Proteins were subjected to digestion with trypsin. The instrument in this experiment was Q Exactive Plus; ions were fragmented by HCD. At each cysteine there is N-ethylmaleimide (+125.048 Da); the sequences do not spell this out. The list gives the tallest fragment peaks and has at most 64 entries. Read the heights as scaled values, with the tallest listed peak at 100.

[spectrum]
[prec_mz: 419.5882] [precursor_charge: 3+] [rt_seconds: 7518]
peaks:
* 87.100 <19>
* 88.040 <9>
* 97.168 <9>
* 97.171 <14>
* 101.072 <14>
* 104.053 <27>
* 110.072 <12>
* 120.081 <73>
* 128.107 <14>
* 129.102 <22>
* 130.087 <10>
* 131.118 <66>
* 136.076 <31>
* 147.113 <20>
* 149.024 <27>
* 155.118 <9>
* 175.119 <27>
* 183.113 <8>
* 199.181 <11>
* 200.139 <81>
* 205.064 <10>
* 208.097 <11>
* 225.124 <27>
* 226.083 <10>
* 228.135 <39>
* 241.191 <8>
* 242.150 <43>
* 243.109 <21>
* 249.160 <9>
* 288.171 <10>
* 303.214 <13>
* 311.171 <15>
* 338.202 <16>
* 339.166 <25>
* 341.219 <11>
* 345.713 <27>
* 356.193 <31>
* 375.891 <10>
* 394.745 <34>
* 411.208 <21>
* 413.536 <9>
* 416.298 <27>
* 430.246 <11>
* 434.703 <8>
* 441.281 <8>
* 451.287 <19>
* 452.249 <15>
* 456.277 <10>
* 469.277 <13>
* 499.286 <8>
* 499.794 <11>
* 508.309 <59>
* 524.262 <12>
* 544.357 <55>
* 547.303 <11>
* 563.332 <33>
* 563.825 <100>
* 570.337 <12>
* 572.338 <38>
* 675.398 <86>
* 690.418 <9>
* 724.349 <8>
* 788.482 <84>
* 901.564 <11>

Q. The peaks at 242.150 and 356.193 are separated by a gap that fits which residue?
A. It works out to 114.043, which fits asparagine (N) (residue mass 114.043).

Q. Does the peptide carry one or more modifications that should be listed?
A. None.

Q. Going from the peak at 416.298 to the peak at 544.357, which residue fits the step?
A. The interval measures 128.059 and matches glutamine (Q), residue mass 128.059.

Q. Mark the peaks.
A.
ion	m/z
y1	147.113
y2	303.214
y3	416.298
y4	544.357
y5	675.398
y5²⁺	338.202
y6	788.482
y6²⁺	394.745
y7	901.564
y7²⁺	451.287
y8²⁺	508.309
y9²⁺	572.338
b2	242.150
b3	356.193
b4	469.277
y1-H2O	129.102
y1-NH3	130.087
y3-NH3²⁺	200.139
y8-NH3²⁺	499.794
y9-NH3²⁺	563.825
b2-NH3	225.124
b3-NH3	339.166
b4-NH3	452.249
a4	441.281
int(NI)	228.135
int(QN)	243.109
int(NIL)	341.219
Imm-Q	101.072
Imm-M	104.053

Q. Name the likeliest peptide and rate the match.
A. LQNILMQLRK, 99%

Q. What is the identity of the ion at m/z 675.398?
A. Peak m/z 675.398 -> y5: the last 5 residues (MQLRK), charge 1+.

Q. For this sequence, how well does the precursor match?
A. The deviation from the calculated m/z of 419.5884 is -0.5 ppm.

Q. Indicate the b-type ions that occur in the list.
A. b2, b3 and b4.

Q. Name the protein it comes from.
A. Chromatin-remodeling complex ATPase chain Iswi (Iswi, Q24368), residues 394 to 403.